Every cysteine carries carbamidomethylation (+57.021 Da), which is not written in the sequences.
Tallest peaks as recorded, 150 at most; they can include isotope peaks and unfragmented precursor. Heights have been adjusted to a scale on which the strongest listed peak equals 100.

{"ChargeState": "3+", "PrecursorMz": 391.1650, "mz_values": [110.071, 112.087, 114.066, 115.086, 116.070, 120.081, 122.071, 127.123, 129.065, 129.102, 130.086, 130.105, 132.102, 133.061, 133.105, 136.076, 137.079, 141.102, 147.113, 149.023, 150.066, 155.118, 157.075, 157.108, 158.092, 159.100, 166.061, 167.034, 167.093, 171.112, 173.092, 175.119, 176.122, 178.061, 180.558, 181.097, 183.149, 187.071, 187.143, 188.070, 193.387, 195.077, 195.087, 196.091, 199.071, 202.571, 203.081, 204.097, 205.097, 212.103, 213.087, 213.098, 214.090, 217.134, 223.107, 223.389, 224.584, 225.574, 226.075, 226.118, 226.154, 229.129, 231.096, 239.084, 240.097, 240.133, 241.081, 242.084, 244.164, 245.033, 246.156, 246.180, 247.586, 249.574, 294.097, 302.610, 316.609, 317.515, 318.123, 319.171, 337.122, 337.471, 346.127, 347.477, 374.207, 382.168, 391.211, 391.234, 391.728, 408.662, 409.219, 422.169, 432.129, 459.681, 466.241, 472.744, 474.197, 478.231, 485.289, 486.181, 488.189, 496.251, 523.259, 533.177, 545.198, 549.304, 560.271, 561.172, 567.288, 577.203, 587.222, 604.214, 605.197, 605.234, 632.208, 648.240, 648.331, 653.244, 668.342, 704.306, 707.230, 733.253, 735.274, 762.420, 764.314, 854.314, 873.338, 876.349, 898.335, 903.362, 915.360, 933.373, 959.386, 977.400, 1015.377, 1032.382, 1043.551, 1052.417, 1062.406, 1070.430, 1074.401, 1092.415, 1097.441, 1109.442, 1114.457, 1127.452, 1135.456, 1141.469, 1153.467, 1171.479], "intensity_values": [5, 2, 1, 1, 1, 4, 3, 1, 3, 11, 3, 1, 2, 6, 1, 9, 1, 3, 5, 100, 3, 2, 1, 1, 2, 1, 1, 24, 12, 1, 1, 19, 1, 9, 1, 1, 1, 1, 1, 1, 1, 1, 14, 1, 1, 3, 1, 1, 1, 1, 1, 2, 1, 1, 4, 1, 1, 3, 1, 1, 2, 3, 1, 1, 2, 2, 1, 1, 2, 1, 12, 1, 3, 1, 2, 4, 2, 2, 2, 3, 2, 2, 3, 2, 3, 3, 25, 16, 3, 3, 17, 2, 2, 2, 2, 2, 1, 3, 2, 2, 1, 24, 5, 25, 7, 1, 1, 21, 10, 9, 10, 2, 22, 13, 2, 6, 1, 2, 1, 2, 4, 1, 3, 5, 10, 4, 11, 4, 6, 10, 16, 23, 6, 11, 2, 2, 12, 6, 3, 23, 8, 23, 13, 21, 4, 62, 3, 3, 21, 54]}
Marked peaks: 175.119 y1 | 246.156 y2 | 409.219 y3 | 496.251 y4 | 567.288 y5 | 876.349 y8 | 977.400 y9 | 1114.457 y10 | 195.087 b2 | 605.197 b6 | 157.108 y1-H2O | 158.092 y1-NH3 | 229.129 y2-NH3 | 391.211 y3-H2O | 959.386 y9-H2O | 294.097 b6-H2O²⁺ | 167.093 a2 | 577.203 a6 | 1171.479 precursor | 110.071 imm. H | 112.087 imm. R-NH3 | 136.076 imm. Y | 137.079 imm. Y isotope | 176.122 y1 isotope | 196.091 b2 isotope
Suggested sequence: GHTAAEASYAR + a calcium ion in place of two protons (+37.947 Da) (site open), probability 90%
Protein match: Unconventional myosin-Ig (MYO1G, B0I1T2)
Organism: Homo sapiens

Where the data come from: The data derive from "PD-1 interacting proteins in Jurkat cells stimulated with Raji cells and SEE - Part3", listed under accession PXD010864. Taxonomy: Homo sapiens. Sample details: strain: Jurkat T cells with Raji B cells; material: cell lysate; extract: Strep-Tactin affinity purification of PD-1 complexes. The enzyme used for digestion was trypsin. MS/MS acquired on Orbitrap Fusion Lumos. Fragments with a clear isotope pattern were recalculated as singly charged ions.